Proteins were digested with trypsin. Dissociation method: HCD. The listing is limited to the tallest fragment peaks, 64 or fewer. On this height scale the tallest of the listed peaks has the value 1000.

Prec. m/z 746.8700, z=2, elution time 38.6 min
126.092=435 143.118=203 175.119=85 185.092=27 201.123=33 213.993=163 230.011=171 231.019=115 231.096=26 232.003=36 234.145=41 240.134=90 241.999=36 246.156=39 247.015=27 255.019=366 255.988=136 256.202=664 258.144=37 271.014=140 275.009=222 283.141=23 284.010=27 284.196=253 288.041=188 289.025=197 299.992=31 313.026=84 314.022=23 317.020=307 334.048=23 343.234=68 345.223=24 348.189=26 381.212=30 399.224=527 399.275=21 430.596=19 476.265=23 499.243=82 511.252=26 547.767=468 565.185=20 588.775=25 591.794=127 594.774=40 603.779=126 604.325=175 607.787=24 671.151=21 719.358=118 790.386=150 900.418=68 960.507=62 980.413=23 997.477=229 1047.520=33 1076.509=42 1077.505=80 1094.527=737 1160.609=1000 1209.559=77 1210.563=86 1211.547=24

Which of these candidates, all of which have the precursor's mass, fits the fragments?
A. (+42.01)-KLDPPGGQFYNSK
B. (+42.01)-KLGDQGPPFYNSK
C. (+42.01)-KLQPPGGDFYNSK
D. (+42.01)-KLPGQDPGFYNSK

A, that is, (+42.01)-KLDPPGGQFYNSK. Tally of matched b and y ions: 11 for A, 5 for B, 5 for C and 5 for D.

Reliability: fairly high, 85%
Annotation: 234.15 = y2, 348.19 = y3, 511.25 = y4, 900.42 = y8, 997.48 = y9, 499.24 = y9^2, 1094.53 = y10, 547.77 = y10^2, 1209.56 = y11, 284.20 = b2, 399.22 = b3, 1076.51 = y10-H2O, 1077.51 = y10-NH3, 381.21 = b3-H2O, 143.12 = a1, 256.20 = a2, 1210.56 = y11+i